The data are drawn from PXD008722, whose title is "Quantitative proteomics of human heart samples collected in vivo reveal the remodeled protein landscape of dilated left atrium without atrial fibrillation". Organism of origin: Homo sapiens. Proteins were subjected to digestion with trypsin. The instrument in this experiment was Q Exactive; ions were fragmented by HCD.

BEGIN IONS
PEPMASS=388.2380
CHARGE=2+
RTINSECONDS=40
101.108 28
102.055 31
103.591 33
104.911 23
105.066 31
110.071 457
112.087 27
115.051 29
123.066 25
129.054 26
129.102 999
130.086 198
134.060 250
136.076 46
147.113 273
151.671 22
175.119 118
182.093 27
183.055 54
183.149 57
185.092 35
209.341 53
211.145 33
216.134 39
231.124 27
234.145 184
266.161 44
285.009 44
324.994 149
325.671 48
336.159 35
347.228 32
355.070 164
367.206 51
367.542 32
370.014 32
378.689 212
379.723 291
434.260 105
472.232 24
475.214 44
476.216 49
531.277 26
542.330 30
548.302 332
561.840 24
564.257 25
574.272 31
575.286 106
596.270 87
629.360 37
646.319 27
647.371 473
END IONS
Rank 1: KVNSLSK (99%)
Modified residues: none; Formula: C33H62N10O11; Calculated monoisotopic mass: 774.4600 Da; Error: +1.9 ppm; Explained intensity: 54%; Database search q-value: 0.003; Species: Homo sapiens; Observed mass: 774.461 Da; Residues the ladder does not order: none
Labelled peaks: 101.108 a1, 129.102 y1-H2O, 130.086 y1-NH3, 147.113 y1, 211.145 b2-NH3, 216.134 y2-H2O, 234.145 y2, 347.228 y3, 379.723 prec-NH3 2+, 434.260 y4, 531.277 y5-NH3, 542.330 b5, 548.302 y5, 629.360 b6, 647.371 y6